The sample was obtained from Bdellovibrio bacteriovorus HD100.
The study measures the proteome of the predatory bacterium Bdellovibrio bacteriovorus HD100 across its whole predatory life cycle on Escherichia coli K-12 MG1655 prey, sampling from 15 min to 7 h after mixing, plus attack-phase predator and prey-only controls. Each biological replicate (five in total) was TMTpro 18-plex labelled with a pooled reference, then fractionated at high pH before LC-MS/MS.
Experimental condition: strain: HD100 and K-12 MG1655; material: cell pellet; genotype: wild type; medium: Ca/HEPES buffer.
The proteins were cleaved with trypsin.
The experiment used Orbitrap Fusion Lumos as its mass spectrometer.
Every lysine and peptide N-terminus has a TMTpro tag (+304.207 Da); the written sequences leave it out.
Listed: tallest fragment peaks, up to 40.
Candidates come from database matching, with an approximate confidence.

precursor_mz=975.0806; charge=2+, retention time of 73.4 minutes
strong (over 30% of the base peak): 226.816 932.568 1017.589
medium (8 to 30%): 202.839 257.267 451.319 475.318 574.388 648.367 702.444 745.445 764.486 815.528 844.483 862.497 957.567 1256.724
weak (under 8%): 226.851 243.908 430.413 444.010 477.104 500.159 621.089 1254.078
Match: GLVQISDPAAIEK
Confidence in the match: 99%
Mods: only the fixed ones | Monoisotopic mass: 1948.1490 Da | Share of listed intensity explained: 38% | Bond coverage: 8 of 12 | Order taken from the database: G1-L2, S6-D7, P8-A9, I11-E12
Explained peaks: y1 at 451.319 | b2 at 475.318 | b3 at 574.388 | b4 at 702.444 | y4 at 764.486 | b5 at 815.528 | y6 at 932.568 | b7 at 1017.589 | b10 at 1256.724